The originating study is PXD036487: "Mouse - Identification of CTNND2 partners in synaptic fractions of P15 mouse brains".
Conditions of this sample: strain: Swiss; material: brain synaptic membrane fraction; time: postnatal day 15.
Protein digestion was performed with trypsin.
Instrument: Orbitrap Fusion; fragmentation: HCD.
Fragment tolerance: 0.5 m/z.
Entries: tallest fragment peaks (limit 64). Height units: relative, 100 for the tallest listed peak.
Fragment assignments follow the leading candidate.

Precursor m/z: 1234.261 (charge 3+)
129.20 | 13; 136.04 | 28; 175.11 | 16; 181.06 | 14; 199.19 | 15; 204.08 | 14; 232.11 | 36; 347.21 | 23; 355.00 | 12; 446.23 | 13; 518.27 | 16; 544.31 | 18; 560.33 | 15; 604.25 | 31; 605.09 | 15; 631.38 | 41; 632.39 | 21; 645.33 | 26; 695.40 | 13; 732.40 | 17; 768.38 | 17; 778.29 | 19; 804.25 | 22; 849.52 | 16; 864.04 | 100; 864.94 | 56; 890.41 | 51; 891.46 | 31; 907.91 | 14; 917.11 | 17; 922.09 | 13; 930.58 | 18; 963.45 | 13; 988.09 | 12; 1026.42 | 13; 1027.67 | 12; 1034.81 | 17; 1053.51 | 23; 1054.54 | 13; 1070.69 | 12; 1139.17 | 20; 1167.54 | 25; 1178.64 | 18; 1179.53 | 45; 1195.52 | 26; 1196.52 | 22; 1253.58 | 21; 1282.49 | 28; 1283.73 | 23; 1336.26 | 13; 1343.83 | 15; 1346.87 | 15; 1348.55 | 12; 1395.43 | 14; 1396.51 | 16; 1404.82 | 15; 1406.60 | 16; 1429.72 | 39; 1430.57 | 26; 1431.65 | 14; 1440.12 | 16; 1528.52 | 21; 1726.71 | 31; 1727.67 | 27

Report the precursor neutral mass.
(m/z − 1.00728) × 3 = 3699.761 Da.

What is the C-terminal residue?
Arginine, symbol R.

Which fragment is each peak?
175.11 = y1; 232.11 = y2; 347.21 = y3; 446.23 = y4; 604.25 = y6; 732.40 = y7; 890.41 = y9; 1053.51 = y10; 1167.54 = y11; 1282.49 = y12; 1429.72 = y13; 1726.71 = y16; 864.04 = y16++; 544.31 = b5; 988.09 = b17++; 1406.60 = b24++; 1336.26 = y24-H2O++; 1027.67 = b18-H2O++; 1179.53 = y21++ or b11-H2O; 136.04 = imm. Y; 605.09 = y6 isotope; 891.46 = y9 isotope; 1054.54 = y10 isotope; 1430.57 = y13 isotope; 1727.67 = y16 isotope

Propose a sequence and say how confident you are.
* TCLLICYTTNAFPKEYIPTVFDNYSAQSAVDGR (0.99)